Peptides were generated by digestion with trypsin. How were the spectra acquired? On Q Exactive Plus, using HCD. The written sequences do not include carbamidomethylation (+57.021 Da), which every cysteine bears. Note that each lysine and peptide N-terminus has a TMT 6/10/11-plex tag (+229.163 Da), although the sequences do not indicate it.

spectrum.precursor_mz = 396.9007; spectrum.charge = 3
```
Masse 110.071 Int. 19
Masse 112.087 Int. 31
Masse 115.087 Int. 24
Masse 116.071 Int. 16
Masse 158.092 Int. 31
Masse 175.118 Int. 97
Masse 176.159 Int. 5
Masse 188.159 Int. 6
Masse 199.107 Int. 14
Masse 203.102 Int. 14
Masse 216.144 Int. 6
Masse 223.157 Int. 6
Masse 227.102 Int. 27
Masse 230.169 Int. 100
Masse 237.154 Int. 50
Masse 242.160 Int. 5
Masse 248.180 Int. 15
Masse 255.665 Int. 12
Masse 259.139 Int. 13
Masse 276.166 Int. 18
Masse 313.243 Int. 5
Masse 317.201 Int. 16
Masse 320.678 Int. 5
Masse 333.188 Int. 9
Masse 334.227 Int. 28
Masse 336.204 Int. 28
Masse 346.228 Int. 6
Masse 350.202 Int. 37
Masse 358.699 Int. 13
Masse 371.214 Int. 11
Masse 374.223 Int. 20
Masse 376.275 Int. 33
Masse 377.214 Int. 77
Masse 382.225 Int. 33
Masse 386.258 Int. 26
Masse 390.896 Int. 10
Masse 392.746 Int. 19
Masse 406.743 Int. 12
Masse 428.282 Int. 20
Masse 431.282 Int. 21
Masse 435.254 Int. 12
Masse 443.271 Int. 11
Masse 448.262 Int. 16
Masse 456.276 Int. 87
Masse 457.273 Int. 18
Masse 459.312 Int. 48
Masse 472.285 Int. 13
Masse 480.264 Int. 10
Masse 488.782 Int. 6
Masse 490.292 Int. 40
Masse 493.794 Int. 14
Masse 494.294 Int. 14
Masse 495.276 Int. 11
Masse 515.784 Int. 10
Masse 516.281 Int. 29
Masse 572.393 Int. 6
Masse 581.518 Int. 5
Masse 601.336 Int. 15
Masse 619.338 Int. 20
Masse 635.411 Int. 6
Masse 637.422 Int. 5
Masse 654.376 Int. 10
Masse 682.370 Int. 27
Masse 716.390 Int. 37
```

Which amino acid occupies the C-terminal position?
Arginine (R).

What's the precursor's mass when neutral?
1187.680 Da; that is (m/z − 1.00728) times 3.

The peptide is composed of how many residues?
Peptide length = 8 residues.

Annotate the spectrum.
175.118 -> y1, 276.166 -> y2, 377.214 -> y3, 490.292 -> y4, 619.338 -> y5, 716.390 -> y6, 358.699 -> y6++, 317.201 -> b1, 237.154 -> b2++, 350.202 -> b4++, 406.743 -> b5++, 158.092 -> y1-NH3, 259.139 -> y2-NH3, 472.285 -> y4-H2O, 456.276 -> b2-NH3, 682.370 -> b4-NH3, 448.262 -> b6-H2O++, 390.896 -> precursor-H2O+++, 199.107 -> PE-CO internal, 203.102 -> TT internal, 227.102 -> PE internal, 112.087 -> imm(R-NH3), 230.169 -> cleaved tag

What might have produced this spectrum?
SRPELTTR
Assignment confidence: very high
Other possibilities: n/a

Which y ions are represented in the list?
y1, y2, y3, y4, y5 and y6.

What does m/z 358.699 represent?
The peak at m/z 358.699 comes from y6++, that is, the last 6 residues (PELTTR), charge 2+.

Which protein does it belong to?
Capping protein, Arp2/3 and myosin-I linker protein 2 (Carmil2, Q3V3V9), residues 617 to 624.

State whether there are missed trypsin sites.
None.